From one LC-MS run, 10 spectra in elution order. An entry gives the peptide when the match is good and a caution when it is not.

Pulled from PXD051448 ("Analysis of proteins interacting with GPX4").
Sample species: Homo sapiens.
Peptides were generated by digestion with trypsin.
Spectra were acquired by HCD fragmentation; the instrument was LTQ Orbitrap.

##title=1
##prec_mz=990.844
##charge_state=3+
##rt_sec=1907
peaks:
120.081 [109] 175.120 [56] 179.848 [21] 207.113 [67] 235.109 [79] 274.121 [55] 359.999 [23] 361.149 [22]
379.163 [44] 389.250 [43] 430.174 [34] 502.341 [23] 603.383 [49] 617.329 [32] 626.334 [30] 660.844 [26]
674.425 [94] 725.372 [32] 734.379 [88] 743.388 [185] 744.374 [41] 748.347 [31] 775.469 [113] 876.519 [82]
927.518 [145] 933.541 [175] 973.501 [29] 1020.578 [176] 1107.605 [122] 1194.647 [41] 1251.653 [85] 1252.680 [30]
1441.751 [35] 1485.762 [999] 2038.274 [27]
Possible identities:
* SHSRGREGLRPPWSELDVGALYPFSR with an M+1 precursor (0.25)
* something else (0.75)
Ions assigned: F immonium = 120.081; y22^2 = 1251.653; y1 = 175.120; y25^2 = 1441.751; b11^2 = 617.329

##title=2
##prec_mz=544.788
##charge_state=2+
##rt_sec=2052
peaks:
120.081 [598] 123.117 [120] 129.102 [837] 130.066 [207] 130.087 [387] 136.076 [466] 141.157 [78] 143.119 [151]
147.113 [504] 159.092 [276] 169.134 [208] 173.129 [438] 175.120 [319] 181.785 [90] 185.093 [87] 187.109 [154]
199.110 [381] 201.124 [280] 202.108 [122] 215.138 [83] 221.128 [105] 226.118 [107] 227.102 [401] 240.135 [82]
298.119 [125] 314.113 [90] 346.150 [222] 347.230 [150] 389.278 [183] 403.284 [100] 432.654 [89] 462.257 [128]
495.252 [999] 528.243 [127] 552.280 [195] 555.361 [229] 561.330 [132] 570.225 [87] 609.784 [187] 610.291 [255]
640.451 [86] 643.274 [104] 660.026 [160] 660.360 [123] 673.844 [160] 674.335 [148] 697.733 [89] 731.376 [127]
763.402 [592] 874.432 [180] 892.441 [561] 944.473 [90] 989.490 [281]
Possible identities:
* VPEW(ox)VDTVK (0.90)
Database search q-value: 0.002; Source protein: Small ribosomal subunit protein eS19 (RPS19, P39019)
Ions assigned: y8^2 = 495.252; y1-H2O = 129.102; y6 = 763.402; y7 = 892.441; y1 = 147.113; y1-NH3 = 130.087; y8 = 989.490; W immonium = 159.092; a2 = 169.134; y7-H2O = 874.432; y3 = 347.230; y5 = 561.330; y4 = 462.257; b4 = 528.243; int PEW(ox)VD = 643.274

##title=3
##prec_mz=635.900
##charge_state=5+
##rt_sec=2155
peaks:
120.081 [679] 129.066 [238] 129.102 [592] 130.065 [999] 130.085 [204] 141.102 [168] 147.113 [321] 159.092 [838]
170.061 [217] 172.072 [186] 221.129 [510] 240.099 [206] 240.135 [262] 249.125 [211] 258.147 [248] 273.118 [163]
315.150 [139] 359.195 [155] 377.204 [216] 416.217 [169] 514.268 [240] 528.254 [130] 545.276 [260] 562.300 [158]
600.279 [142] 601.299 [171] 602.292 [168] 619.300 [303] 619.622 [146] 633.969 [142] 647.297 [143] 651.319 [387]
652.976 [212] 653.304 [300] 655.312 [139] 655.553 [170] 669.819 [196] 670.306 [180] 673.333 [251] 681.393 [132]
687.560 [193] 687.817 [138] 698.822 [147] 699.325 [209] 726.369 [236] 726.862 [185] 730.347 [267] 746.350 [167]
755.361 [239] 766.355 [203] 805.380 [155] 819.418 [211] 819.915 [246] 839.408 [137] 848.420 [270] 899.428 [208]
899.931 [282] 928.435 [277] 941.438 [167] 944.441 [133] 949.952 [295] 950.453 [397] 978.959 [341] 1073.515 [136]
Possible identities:
* (cam)-KETWQQGNTFTC(cam)SVLHEGLHNHHTEK (0.30)
* KE(cam)TWQQGNTFTC(cam)SVLHEGLHNHHTEK (0.25)
* something else (0.45)
Ions assigned under the best match: y2-NH3^2 = 130.065; W immonium = 159.092; F immonium = 120.081; y1-H2O = 129.102; y16^2 isotope = 950.453; y5 = 651.319; b16-H2O^2 = 978.959; y1 = 147.113; y16^2 = 949.952; y15^2 isotope = 899.931; b5 = 730.347; y2-H2O = 258.147; y14^2 isotope = 819.915; y4 = 514.268; y12^2 = 726.369; y3 = 377.204; y4-NH3^2 = 249.125; y14^2 = 819.418; y15^2 = 899.428; y1-NH3 = 130.085; y11^2 = 669.819; int GN = 172.072; y10^2 = 601.299; b3 = 416.217; b4 = 602.292; y16-NH3^2 = 941.438; int GNT = 273.118; y3-H2O = 359.195; y9-NH3^2 = 528.254

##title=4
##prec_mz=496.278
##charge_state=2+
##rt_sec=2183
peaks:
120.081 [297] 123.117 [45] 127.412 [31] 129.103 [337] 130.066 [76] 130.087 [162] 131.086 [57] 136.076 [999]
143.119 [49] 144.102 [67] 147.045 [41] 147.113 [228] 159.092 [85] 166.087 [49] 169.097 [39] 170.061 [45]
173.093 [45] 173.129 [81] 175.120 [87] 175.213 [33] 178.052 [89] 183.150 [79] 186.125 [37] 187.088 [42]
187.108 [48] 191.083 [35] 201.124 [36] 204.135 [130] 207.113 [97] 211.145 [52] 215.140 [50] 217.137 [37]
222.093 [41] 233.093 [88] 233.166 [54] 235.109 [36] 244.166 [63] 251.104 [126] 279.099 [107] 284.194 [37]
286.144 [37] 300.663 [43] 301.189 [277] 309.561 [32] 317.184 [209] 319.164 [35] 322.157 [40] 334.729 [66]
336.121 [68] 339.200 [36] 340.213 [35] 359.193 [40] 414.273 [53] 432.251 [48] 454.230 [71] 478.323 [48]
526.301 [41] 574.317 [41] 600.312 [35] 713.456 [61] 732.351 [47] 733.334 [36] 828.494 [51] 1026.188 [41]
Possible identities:
* YDGIILP(ox)GK (0.30)
* something else (0.70)
Ions assigned: Y immonium = 136.076; y1-H2O = 129.103; y1 = 147.113; y3 = 317.184; y1-NH3 = 130.087; y2 = 204.135; a2 = 251.104; b2 = 279.099; b3 = 336.121; y7 = 713.456; y8 = 828.494; y2-NH3 = 187.108; int DGI = 286.144; y2-H2O = 186.125

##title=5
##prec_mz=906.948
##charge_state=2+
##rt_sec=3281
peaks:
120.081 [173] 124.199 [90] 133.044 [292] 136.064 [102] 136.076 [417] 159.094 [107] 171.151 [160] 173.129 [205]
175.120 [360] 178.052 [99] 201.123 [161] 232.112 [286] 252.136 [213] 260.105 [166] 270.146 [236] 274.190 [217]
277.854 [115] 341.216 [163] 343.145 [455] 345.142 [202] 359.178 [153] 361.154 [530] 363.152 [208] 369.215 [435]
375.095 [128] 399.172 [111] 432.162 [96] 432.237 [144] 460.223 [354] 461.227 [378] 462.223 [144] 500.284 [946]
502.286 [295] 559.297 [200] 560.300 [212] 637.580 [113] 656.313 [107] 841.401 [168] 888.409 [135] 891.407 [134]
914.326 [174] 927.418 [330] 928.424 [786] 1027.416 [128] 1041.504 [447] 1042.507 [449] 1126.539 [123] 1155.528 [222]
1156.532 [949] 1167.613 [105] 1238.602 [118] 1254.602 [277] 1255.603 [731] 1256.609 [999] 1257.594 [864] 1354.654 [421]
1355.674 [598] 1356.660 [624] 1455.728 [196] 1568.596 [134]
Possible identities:
* VTC(cam)VVVDISQN(-nh3)DPEVR (0.45)
* VTC(cam)VVVDISQ(-nh3)NDPEVR (0.25)
* something else (0.30)
Ions assigned under the best match: y4 = 500.284; b3 = 361.154; b3-H2O = 343.145; y1 = 175.120; b4 = 460.223; y8 = 927.418; C(cam) immonium = 133.044; y11 = 1254.602; y10 = 1155.528; y2 = 274.190; a2 = 173.129; b5 = 559.297; b2 = 201.123; int C(cam)VV = 359.178

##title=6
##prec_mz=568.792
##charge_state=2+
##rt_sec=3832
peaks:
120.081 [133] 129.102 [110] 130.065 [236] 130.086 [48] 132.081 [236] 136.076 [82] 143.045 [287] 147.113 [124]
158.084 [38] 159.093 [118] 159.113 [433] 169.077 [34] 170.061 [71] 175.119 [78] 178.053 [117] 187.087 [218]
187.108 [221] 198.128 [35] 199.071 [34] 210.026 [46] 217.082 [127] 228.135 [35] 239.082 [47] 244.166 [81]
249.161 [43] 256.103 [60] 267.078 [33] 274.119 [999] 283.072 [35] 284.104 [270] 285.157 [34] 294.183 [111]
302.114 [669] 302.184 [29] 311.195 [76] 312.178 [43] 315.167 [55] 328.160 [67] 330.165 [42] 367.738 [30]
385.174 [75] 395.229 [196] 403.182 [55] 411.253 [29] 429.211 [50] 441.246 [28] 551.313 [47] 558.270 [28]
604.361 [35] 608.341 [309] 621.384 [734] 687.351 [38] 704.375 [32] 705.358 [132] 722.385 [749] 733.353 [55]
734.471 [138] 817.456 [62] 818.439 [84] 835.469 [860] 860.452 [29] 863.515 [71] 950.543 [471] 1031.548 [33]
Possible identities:
* DWLNGK(fo)TFK (0.90)
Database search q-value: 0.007
Ions assigned: a2 = 274.119; y7 = 835.469; y6 = 722.385; b2 = 302.114; y5 = 608.341; b2-H2O = 284.104; y3 = 395.229; F immonium = 120.081; y6-NH3 = 705.358; y1 = 147.113; W immonium = 159.093; y2 = 294.183; y1-H2O = 129.102; y7-NH3 = 818.439; int NGK(fo) = 328.160; y7-H2O = 817.456; int GK(fo)T = 315.167; int NGK(fo)T = 429.211; y1-NH3 = 130.086; int LN = 228.135; int LNG = 285.157; y6-H2O = 704.375; int LNGK(fo) = 441.246

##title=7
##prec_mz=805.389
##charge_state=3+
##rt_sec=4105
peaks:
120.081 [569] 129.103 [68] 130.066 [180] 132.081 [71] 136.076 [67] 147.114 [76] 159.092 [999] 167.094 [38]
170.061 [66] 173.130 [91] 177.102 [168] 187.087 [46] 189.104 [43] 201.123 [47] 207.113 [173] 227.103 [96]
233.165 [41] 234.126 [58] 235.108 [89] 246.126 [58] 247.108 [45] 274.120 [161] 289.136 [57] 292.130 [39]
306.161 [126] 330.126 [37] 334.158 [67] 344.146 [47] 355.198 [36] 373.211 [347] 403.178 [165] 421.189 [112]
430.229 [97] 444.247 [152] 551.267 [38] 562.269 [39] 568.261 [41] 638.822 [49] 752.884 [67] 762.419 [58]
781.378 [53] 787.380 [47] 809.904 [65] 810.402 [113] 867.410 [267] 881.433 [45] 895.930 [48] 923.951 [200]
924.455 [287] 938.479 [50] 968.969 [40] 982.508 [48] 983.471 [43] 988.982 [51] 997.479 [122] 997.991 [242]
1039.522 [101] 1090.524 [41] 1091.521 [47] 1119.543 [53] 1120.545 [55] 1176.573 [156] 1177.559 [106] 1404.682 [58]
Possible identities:
* FSWFIDDVEVHTAQTH(cam)APEK (0.55)
* FSWFIDDVEVH(cam)TAQTHAPEK (0.10)
* something else (0.35)
Ions assigned under the best match: W immonium = 159.092; F immonium = 120.081; y3 = 373.211; y16^2 isotope = 924.455; y15^2 = 867.410; y16^2 = 923.951; y2-NH3^2 = 130.066; a2 = 207.113; b3-H2O = 403.178; int SW = 274.120; y10 = 1176.573; y4 = 444.247; int WF-CO = 306.161; y17^2 = 997.479; y14^2 isotope = 810.402; b3 = 421.189; y9 = 1039.522; int PE = 227.103; b2 = 235.108; y1 = 147.114; y1-H2O = 129.103; int WF = 334.158; y14^2 = 809.904; y12 = 1404.682; int SW-CO = 246.126; y17-NH3^2 = 988.982; y8 = 938.479; int IDD = 344.146; b4 = 568.261; y18^2 = 1090.524; int WFID = 562.269; y3-H2O = 355.198

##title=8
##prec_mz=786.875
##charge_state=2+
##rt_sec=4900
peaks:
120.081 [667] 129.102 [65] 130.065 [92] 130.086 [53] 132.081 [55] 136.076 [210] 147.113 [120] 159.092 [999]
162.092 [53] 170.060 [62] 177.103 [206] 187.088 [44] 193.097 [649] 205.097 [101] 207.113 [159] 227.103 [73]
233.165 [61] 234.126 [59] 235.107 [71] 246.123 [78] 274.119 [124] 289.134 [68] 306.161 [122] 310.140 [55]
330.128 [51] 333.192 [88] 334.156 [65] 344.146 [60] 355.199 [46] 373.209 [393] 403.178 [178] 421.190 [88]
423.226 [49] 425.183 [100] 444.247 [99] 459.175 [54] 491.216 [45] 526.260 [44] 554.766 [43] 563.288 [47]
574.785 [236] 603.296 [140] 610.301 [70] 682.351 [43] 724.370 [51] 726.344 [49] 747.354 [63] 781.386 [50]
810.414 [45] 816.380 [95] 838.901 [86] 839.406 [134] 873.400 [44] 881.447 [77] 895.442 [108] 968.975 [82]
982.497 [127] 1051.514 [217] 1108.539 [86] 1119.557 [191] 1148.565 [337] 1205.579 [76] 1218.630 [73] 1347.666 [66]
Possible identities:
* (cam)-GFYPPDIYTEWK (0.65)
* something else (0.35)
Ions assigned: W immonium = 159.092; F immonium = 120.081; y9 = 1148.565; y9^2 = 574.785; y8 = 1051.514; Y immonium = 136.076; y1 = 147.113; b3 = 425.183; y2 = 333.192; y1-H2O = 129.102; a2 = 234.126; int PPD = 310.140; y1-NH3 = 130.086; int PPDI = 423.226; y5 = 726.344; y4 = 563.288; y8^2 = 526.260

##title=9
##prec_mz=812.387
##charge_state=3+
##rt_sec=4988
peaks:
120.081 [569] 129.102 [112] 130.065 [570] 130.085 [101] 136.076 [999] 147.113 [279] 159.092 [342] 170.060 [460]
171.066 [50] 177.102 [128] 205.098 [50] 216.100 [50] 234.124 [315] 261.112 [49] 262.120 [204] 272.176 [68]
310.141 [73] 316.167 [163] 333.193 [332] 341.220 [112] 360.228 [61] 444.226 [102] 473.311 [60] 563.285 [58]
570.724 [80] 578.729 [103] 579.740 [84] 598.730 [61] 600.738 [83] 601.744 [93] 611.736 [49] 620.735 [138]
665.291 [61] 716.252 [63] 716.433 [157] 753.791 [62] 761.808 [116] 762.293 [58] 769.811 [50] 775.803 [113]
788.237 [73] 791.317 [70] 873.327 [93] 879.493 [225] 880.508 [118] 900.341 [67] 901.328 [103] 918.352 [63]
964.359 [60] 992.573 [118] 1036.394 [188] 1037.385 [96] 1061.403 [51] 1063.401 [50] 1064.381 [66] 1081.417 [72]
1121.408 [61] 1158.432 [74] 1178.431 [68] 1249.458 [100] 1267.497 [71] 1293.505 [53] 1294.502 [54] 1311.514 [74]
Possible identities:
* NTPPTM(ox)DTDGSYFLYSK(fo)LNVK (0.30)
* something else (0.70)
Ions assigned: Y immonium = 136.076; F immonium = 120.081; y1 = 147.113; y7 = 879.493; y6 = 716.433; y8 = 992.573; y1-H2O = 129.102; y1-NH3 = 130.085; y3 = 360.228; y4 = 473.311; b2 = 216.100

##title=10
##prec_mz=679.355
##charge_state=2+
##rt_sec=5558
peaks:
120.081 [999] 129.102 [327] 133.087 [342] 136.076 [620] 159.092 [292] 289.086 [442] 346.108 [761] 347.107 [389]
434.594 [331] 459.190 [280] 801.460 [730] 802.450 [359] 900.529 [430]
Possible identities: no confident match